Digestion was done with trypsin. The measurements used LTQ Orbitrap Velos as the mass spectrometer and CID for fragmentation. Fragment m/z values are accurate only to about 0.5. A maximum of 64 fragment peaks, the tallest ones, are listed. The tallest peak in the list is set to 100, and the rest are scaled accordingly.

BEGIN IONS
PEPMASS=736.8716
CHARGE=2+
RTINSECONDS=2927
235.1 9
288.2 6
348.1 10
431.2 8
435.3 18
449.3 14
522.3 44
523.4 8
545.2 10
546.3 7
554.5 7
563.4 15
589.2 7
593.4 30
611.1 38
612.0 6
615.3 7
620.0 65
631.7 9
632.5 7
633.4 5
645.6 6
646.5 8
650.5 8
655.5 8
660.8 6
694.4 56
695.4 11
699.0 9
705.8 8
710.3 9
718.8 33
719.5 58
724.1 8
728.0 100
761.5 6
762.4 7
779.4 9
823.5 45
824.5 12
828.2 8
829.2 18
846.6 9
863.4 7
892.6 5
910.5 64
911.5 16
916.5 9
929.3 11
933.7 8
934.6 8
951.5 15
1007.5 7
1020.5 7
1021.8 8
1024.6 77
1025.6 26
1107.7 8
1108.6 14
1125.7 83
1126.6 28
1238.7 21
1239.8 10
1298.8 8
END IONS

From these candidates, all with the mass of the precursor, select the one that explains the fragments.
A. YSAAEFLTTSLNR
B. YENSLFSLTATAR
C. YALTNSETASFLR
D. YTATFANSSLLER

Answer: C

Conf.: 99%
Fragment assignments: 728.0 (prec-18^2); 1125.7 (y10); 1024.6 (y9); 620.0 (y11^2); 910.5 (y8); 694.4 (y6); 823.5 (y7); 522.3 (y4); 611.1 (y11-18^2); 593.4 (y5); 1126.6 (y10 M+1); 1025.6 (y9 M+1); 1238.7 (y11); 435.3 (y3); 911.5 (y8 M+1); 563.4 (b5); 951.5 (b9); 1108.6 (y10-17); 449.3 (b4); 824.5 (y7 M+1); 695.4 (y6 M+1); 1239.8 (y11 M+1); 348.1 (b3 or y6^2); 545.2 (b5-18); 235.1 (b2); 779.4 (b7); 646.5 (y12-18^2); 655.5 (y12^2); 650.5 (b6); 431.2 (b4-18); 523.4 (y4 M+1); 1298.8 (b12); 762.4 (b7-17); 863.4 (b8-17); 1020.5 (b10-18); 554.5 (y10-18^2); 1007.5 (y9-17); 288.2 (y2); 761.5 (b7-18); 892.6 (y8-18)